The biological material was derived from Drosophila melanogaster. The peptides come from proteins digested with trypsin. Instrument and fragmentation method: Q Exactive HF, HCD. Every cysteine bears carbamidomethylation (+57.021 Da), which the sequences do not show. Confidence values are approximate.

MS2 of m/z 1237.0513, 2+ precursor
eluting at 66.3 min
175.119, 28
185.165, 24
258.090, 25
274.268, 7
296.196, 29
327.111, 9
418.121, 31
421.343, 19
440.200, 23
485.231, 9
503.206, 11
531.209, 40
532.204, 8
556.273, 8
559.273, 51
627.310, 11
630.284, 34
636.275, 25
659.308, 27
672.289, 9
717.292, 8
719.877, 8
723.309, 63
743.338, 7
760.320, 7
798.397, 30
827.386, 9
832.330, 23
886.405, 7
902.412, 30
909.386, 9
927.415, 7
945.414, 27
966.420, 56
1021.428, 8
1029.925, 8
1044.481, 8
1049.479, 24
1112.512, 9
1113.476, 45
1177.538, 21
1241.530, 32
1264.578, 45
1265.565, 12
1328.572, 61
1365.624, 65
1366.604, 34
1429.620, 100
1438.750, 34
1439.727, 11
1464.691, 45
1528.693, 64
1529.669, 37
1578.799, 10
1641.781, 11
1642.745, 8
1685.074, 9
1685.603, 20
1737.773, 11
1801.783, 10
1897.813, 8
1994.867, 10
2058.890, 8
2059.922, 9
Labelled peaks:
y1	175.119
a2	185.165
PC internal	258.090
PCC internal	418.121
y5	636.275
y6-64	659.308
b6	672.289
y6	723.309
b7	832.330
y8-64	902.412
y7	909.386
b8-18	927.415
b8	945.414
y8	966.420
y17-17^2	1021.428
y17^2	1029.925
b9	1044.481
y9-64	1049.479
y9	1113.476
y10-64	1177.538
y10	1241.530
y11	1328.572
y12-64	1365.624
y12	1429.620
y13-64	1464.691
y13	1528.693
y14	1641.781
y15	1801.783
y17	2058.890
Rank 1: LVDSPCCIVTSQFGWSANM(+15.99)ER
Match confidence: near certain
Formula: C104H161N29O35S3
Error: +0.3 ppm
Share of listed intensity explained: 60%
Cleavages seen: 13 of 20
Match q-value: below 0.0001
Organism: Drosophila melanogaster
Precursor neutral mass: 2472.088 Da